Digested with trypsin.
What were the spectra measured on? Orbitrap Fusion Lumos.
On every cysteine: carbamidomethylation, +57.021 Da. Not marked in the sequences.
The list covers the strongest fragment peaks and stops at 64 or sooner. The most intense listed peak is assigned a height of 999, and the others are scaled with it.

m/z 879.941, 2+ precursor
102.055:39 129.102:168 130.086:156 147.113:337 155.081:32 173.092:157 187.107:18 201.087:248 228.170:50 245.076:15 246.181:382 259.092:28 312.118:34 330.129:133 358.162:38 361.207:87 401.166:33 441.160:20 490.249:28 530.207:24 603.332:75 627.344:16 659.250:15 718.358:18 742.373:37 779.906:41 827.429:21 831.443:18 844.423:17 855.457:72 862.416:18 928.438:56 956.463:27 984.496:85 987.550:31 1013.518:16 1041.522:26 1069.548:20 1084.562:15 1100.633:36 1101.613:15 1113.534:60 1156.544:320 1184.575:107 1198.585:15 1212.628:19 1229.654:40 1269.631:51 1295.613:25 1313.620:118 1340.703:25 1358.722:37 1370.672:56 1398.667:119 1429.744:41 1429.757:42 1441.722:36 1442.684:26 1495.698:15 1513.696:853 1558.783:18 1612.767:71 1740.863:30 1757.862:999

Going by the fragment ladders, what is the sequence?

For the precursor at m/z 879.941 in charge state 2+, the neutral mass is 1757.867 Da.

The y series goes from the C-terminus, and its starting value is water plus a proton (19.018):
y1 147.113: +128.095 = K
y2 246.181: +99.068 = V
y3 361.207: +115.026 = D
y4 490.249: +129.042 = E
y5 603.332: +113.083 = L/I
y6 718.358: +115.026 = D
y7 831.443: +113.085 = L/I
y8 987.550: +156.107 = R
y9 1100.633: +113.083 = L/I
y11 1358.722: +258.089 = possibly E + E
y12 1429.757: +71.035 = A
y13 1558.783: +129.026 = E
From the last y ion up to MH+: 200.09 = perhaps A + E (order unknown)

Take a proton (1.007) as the start and read the b series from the N-terminus:
b2 201.087: +200.080 = perhaps A + E (order unknown)
b3 330.129: +129.042 = E
b4 401.166: +71.037 = A
b5 530.207: +129.041 = E
b6 659.250: +129.043 = E
b8 928.438: +269.188 = perhaps L/I + R (order unknown)
b9 1041.522: +113.084 = L/I
b10 1156.544: +115.022 = D
b11 1269.631: +113.087 = L/I
b12 1398.667: +129.036 = E
b13 1513.696: +115.029 = D
b14 1612.767: +99.071 = V
Mass difference, last b ion to MH+ minus H2O: 128.10 = K

These singly charged ions give only part of the sequence: <gap 200.080>EAEELRLDLEDVK. Any L could be I.

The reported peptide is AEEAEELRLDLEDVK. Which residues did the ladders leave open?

200.080 Da is AE, whose residues add up to 200.080.
Its calculated mass is 1757.868 Da, and the precursor gives 1757.867.

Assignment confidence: firm, 99%
Labelled peaks:
ion	m/z
b(13)	1513.70
y(2)	246.18
y(1)	147.11
b(10)	1156.54
b(2)	201.09
y(1)-H2O	129.10
a(2)	173.09
y(1)-NH3	130.09
b(3)	330.13
b(12)	1398.67
y(3)	361.21
y(5)	603.33
b(14)	1612.77
a(12)	1370.67
b(8)	928.44
b(11)	1269.63
y(2)-H2O	228.17
y(12)	1429.76
y(13)++	779.91
immonium E	102.06
internal DLE	358.16
y(11)	1358.72
y(9)	1100.63
b(3)-H2O	312.12
b(4)	401.17
y(8)	987.55
y(4)	490.25
internal EE	259.09
b(9)	1041.52
y(11)-H2O	1340.70
b(5)	530.21
y(13)	1558.78
y(7)	831.44
y(6)	718.36
y(14)++	844.42
a(9)	1013.52
internal ED	245.08
b(6)	659.25
b(13)-H2O	1495.70